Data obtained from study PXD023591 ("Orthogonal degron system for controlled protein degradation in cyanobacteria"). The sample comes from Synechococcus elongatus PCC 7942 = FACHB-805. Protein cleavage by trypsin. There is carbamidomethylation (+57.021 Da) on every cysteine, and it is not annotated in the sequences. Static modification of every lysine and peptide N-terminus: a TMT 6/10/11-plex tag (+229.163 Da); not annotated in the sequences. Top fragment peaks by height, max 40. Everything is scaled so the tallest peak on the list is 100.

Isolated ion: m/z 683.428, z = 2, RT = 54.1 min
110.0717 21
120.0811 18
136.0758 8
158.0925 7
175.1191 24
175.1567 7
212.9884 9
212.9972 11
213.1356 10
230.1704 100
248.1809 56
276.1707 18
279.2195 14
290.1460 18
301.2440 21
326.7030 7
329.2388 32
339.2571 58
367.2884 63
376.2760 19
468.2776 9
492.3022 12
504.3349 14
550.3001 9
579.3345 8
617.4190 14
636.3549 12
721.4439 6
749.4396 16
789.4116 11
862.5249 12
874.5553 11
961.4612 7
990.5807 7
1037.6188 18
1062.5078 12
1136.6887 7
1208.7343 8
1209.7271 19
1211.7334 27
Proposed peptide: VYSGILQK - very strong, 99%
Modified residues: only the fixed ones; Elemental formula: C58[13C]8H110N12[15N]2O16; Share of listed intensity explained: 41%; Cleavages seen: 7 of 7; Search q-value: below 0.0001; Protein match: Elongation factor G (fusA, Q31PV4); Location: 330-337; Species: Synechococcus elongatus; Stretches of unproven order: none
Peak labels:
230.1704 → tag ion
329.2388 → b1
301.2440 → a1
376.2760 → y1
1037.6188 → y7
749.4396 → b5
617.4190 → y3
504.3349 → y2
636.3549 → b4
862.5249 → b6
492.3022 → b2
874.5553 → y6
136.0758 → Imm-Y
579.3345 → b3
990.5807 → b7
721.4439 → a5